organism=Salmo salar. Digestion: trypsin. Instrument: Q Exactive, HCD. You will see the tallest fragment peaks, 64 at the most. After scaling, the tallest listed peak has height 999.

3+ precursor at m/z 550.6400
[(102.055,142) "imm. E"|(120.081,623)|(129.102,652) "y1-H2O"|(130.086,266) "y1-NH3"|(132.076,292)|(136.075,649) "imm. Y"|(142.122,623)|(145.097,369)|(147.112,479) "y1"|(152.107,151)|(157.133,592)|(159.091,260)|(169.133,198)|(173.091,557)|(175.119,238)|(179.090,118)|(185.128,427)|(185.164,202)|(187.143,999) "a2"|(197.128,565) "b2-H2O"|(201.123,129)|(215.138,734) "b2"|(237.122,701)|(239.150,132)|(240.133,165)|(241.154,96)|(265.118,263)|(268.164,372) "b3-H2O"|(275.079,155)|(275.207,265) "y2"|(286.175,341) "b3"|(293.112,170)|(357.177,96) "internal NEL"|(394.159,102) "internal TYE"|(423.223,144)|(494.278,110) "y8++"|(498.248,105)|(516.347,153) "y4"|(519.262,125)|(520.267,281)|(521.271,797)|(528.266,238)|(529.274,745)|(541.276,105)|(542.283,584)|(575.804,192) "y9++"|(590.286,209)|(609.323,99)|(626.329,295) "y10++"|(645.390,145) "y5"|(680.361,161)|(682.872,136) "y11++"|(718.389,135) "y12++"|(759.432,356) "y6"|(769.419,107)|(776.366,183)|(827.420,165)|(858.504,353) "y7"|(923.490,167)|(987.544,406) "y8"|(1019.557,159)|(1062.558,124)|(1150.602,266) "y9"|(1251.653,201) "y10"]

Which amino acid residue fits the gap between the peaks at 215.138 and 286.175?
The residue matching the gap of 71.037 is alanine (A), residue mass 71.037.

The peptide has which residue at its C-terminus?
Lysine (K).

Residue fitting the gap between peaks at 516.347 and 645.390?
Delta = 129.043; match: glutamate (E) (residue mass 129.043).

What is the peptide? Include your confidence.
* ITALTYEVNELQKK (prob. 99%)

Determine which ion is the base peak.
The m/z 187.143 peak is a2, meaning the first 2 residues (IT), charge 1+, minus CO.

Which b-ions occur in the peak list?
b2 and b3.

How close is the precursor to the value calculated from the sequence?
Referenced to the computed m/z of 550.6418, the error is -3.3 ppm.